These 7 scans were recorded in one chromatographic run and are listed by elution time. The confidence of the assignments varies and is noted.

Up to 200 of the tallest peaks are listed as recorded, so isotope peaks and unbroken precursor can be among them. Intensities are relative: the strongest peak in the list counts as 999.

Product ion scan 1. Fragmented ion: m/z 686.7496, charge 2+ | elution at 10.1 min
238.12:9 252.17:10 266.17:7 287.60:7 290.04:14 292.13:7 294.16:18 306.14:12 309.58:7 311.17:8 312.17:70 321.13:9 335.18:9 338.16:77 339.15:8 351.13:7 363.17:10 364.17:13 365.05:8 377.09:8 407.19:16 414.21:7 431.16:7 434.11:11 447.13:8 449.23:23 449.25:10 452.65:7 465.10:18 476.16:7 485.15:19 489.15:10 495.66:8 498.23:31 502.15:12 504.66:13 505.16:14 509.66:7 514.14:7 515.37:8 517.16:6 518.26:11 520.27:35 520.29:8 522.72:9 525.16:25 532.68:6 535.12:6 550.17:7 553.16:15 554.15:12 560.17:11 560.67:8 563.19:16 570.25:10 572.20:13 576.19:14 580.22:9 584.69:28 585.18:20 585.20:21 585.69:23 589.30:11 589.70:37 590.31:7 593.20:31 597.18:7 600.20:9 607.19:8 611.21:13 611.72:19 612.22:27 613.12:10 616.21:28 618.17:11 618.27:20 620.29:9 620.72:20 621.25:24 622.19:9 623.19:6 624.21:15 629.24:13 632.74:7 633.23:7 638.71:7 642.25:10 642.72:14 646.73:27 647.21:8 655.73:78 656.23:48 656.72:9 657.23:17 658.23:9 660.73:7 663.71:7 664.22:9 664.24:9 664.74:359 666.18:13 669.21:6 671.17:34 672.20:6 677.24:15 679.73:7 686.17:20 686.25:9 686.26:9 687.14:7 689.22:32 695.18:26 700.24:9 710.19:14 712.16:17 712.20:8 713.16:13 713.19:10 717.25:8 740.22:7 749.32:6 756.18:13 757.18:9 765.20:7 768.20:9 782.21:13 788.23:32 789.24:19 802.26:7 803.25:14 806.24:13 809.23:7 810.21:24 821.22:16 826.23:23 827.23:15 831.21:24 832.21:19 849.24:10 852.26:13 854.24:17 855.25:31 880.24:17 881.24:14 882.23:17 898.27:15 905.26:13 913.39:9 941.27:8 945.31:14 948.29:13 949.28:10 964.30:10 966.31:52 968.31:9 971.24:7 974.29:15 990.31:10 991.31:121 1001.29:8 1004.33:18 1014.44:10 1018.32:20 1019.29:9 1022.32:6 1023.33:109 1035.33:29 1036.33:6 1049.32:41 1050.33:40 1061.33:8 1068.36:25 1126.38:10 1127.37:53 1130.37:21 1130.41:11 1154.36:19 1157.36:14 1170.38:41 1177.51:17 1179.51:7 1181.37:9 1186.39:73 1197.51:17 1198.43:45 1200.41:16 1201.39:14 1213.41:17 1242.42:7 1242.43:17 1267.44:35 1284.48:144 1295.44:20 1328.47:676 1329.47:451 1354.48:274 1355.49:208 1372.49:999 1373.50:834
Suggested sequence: AAYTYDDAHHR with an iron(III) ion in place of three protons (+52.911 Da) (unlocalised) - 40%
Assigned peaks: y2 = 312.17, y3 = 449.23, y4 = 520.27, y6 = 803.25, y7 = 966.31, b3 = 306.14, b4 = 407.19, b5 = 570.25, y2-H2O = 294.16, y5-NH3 = 618.27, y7-H2O = 948.29, y7-NH3 = 949.28, y8-H2O = 1049.32, y8-H2O++ = 525.16, y9-NH3++ = 607.19, y10-NH3++ = 642.72, y8-H2O iso1 = 1050.33

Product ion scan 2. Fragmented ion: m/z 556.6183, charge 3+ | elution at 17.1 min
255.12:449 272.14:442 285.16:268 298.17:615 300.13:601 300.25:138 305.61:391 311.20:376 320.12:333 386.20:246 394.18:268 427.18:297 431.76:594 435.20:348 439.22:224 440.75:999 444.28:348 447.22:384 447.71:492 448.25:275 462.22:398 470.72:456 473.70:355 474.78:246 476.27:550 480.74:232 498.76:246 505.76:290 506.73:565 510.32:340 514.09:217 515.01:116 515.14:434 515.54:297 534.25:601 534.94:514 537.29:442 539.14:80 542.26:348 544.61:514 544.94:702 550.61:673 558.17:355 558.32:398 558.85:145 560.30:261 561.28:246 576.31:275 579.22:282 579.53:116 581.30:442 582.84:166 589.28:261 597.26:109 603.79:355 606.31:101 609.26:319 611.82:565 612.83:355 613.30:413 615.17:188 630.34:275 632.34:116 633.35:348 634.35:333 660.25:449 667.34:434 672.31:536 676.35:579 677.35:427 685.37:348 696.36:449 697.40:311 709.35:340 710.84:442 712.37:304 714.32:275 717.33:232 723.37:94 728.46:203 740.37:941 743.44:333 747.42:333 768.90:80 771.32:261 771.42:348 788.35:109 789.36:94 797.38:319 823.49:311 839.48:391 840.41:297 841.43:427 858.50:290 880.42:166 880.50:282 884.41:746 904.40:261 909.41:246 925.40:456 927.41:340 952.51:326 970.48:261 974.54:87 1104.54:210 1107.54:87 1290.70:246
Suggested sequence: MK(+57.02)EAAEAHLGEPVTK - 70%
Assigned peaks: y4 = 444.28, y6 = 630.34, y7 = 743.44, y8 = 880.50, y8++ = 440.75, y9++ = 476.27, y11++ = 576.31, y12++ = 611.82, y13++ = 676.35, y14++ = 768.90, b6 = 717.33, b7 = 788.35, b13++ = 710.84, y13-H2O++ = 667.34, b2-NH3 = 300.13, b11-H2O++ = 603.79, prec-H2O+++ = 550.61, b7 iso1 = 789.36

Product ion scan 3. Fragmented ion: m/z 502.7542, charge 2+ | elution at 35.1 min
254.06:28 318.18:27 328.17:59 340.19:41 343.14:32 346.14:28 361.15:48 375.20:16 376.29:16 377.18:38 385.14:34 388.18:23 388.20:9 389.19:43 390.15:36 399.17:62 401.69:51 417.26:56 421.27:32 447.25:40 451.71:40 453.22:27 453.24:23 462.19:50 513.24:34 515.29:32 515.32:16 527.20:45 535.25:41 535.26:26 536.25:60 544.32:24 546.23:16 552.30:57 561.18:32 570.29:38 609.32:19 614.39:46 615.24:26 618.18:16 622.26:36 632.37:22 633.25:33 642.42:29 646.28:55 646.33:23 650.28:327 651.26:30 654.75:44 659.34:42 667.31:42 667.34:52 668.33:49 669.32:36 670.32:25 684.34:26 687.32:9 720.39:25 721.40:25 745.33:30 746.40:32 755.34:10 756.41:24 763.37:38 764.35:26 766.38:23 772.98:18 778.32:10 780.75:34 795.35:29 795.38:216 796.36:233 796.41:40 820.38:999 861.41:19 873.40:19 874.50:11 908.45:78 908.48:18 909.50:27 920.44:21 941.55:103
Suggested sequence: AIGLDFDGS(-18.01)K - 45%; or AIGLDFD(-18.01)GSK - 40%
Localization is not certain.
Assigned peaks (best match): y4 = 388.18, y5 = 535.25, y6 = 650.28, y7 = 763.37, y8 = 820.38, y6-NH3 = 633.25, y8-H2O++ = 401.69

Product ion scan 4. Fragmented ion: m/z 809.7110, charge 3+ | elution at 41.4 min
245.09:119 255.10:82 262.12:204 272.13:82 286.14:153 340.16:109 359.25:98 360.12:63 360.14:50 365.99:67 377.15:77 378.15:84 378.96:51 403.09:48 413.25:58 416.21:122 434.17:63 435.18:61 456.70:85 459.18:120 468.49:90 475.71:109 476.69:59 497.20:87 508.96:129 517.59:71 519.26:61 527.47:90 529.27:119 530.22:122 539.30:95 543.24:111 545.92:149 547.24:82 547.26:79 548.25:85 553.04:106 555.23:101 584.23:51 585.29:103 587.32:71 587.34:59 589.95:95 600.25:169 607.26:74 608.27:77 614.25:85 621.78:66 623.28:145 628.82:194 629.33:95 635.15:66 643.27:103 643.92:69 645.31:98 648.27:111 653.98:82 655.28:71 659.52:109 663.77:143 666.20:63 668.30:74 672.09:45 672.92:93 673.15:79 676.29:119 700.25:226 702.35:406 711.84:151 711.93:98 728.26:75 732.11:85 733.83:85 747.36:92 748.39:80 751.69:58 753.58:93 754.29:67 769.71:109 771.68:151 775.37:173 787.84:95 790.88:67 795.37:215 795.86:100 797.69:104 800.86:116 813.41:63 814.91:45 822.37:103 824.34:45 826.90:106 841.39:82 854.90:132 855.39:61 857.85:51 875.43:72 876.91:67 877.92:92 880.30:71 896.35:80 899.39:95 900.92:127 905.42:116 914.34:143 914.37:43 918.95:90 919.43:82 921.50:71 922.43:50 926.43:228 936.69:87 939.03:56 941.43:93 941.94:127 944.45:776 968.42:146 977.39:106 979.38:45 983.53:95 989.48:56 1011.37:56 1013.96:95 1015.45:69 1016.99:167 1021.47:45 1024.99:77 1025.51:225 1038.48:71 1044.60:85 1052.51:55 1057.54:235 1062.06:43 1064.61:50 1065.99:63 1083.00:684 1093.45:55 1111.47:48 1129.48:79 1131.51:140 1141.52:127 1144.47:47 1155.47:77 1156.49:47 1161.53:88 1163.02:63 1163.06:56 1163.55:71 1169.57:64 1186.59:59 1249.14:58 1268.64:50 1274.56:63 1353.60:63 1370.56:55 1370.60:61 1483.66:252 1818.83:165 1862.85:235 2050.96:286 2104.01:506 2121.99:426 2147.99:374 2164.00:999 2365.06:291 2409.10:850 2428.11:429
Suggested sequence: NFDGLEVDGTVAQINQDGQLNR with an aluminium ion in place of three protons (+23.958 Da) (unlocalised) - 40%
Assigned peaks: y5 = 587.32, y6 = 702.35, y8 = 944.45, y9 = 1057.54, y9++ = 529.27, y11++ = 628.82, y15++ = 826.90, y19 = 2050.96, b2 = 262.12, b3 = 377.15, b4 = 434.17, b5 = 547.26, b6 = 676.29, b7 = 775.37, b8 = 914.34, b13 = 1370.60, b14 = 1483.66, y2-NH3 = 272.13, y8-H2O = 926.43, y14-H2O++ = 748.39, y17-H2O = 1862.85, y19-H2O++ = 1016.99, y20-H2O = 2147.99, b2-NH3 = 245.09, b3-NH3 = 360.12, b5-NH3 = 530.22, b8-H2O = 896.35, a7 = 747.36, internal-DGL = 286.14

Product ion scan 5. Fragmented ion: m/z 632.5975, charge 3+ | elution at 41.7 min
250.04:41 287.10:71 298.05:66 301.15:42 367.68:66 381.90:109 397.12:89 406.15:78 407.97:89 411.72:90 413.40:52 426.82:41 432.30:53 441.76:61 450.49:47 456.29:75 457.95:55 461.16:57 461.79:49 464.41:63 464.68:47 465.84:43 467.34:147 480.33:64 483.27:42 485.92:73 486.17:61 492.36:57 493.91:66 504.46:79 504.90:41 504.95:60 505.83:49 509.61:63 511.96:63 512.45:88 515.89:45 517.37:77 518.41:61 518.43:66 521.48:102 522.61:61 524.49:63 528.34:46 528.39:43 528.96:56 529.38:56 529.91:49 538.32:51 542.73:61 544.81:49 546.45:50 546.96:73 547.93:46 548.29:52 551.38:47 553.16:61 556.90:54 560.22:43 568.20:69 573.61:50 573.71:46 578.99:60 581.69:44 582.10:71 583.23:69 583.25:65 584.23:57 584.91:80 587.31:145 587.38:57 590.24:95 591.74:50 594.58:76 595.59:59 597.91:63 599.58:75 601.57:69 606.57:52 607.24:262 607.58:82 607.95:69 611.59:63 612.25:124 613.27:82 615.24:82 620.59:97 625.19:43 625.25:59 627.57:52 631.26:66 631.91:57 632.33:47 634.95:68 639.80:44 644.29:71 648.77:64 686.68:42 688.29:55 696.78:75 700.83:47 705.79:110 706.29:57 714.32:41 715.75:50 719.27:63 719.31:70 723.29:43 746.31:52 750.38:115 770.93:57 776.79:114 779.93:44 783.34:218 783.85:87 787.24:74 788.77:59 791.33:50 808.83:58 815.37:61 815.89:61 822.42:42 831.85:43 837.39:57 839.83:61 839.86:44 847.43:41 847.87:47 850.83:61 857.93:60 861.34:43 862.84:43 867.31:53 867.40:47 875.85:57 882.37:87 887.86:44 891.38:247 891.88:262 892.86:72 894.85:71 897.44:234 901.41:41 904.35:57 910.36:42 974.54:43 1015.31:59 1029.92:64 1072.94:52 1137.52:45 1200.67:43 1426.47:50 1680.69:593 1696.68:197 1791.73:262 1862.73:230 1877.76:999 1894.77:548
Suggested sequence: NTDGVDLDMFYSQPQK and a calcium ion in place of two protons (+37.947 Da), position not fixed by the fragments - 40%
Assigned peaks: y5 = 587.31, y6 = 750.38, y7 = 897.44, y13++ = 783.34, y14 = 1680.69, y15++ = 891.38, y15+++ = 594.58, y11-NH3++ = 696.78, y12-NH3++ = 746.31, y14-H2O++ = 831.85, y15-H2O++ = 882.37, y15++ iso1 = 891.88

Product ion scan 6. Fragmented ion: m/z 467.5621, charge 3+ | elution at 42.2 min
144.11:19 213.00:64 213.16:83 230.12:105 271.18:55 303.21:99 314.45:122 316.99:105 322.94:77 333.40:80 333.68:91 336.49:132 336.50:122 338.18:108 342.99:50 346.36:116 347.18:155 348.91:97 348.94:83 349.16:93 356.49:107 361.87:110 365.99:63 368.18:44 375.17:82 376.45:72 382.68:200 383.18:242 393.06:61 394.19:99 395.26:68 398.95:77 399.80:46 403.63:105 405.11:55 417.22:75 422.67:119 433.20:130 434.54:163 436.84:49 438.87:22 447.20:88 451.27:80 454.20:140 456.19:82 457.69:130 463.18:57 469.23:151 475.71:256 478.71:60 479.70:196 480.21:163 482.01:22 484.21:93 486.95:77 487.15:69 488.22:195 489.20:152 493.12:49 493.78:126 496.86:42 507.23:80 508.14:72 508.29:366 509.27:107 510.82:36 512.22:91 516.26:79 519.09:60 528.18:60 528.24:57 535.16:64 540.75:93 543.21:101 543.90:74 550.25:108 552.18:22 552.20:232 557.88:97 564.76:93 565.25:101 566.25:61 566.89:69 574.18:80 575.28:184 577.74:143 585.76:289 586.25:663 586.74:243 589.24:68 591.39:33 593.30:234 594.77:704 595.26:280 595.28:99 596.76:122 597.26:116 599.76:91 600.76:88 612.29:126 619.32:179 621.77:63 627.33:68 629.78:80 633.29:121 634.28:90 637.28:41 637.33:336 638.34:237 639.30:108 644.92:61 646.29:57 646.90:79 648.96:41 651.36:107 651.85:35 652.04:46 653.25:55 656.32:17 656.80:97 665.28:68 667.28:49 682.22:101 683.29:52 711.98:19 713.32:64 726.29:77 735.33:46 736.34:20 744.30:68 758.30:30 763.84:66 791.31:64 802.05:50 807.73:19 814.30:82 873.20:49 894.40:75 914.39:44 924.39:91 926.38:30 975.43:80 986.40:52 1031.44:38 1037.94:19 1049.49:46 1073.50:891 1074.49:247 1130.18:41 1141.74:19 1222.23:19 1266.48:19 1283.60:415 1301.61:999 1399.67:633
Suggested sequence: VLDVLADEGYIR, carrying a calcium ion in place of two protons (+37.947 Da) at an undetermined site - 90%
Assigned peaks: y3 = 451.27, y4 = 508.29, y5 = 637.33, y9 = 1073.50, y10++ = 594.77, y11 = 1301.61, y2-NH3 = 271.18, y5-H2O = 619.32, y7-NH3++ = 422.67, y8-H2O++ = 478.71, y9-H2O++ = 528.24, y10-H2O++ = 585.76, y10-NH3++ = 586.25, y11-H2O = 1283.60

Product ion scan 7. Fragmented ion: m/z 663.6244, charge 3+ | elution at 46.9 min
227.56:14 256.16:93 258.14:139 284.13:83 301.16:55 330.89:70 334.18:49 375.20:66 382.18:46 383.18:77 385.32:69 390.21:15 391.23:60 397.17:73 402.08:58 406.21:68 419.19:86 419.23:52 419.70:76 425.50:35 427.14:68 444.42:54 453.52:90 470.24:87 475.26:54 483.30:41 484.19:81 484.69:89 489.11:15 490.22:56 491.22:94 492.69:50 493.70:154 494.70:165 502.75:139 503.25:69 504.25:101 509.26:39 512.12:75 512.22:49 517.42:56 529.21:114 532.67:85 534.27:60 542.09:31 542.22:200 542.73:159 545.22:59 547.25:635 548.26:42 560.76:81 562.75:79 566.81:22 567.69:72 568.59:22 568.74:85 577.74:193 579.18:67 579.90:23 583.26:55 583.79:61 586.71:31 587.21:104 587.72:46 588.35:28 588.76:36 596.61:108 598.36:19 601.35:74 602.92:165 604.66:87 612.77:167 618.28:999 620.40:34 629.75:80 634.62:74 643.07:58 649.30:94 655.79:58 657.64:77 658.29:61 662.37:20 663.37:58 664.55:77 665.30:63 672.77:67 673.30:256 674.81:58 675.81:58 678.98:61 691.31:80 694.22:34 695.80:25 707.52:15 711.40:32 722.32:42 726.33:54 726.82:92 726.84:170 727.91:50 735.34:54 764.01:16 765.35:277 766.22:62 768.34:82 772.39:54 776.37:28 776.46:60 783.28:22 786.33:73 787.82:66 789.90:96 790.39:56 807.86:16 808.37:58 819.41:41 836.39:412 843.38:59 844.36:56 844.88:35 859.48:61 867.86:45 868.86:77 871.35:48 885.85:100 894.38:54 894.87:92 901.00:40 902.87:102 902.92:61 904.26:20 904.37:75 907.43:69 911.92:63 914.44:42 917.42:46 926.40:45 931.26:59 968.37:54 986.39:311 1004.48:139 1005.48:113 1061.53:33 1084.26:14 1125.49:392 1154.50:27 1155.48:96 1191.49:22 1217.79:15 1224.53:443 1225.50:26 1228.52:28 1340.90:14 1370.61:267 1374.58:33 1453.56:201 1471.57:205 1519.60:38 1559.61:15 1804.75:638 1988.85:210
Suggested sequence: AIAYVEGLDPAAFAGAEDR plus an iron(III) ion in place of three protons (+52.911 Da), site not determined - 90%
Assigned peaks: y3 = 419.19, y4 = 490.22, y5 = 547.25, y6 = 618.28, y7 = 765.35, y7++ = 383.18, y8 = 836.39, y9 = 907.43, y10 = 1004.48, y10++ = 502.75, y11++ = 586.71, y14 = 1471.57, y17 = 1804.75, y17++ = 902.87, b3 = 256.16, b4 = 419.23, b12 = 1224.53, y14-H2O = 1453.56, a4 = 391.23, prec = 1988.85, internal-AYV = 334.18, y10++ iso1 = 503.25, y10 iso1 = 1005.48

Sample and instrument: Sample source (organism): Caulobacter vibrioides NA1000. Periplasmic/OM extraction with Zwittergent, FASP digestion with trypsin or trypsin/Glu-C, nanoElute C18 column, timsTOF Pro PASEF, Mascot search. Recorded for this sample: strain: NA1000; medium: PYE. The digestion used trypsin. Instrument | timsTOF Pro.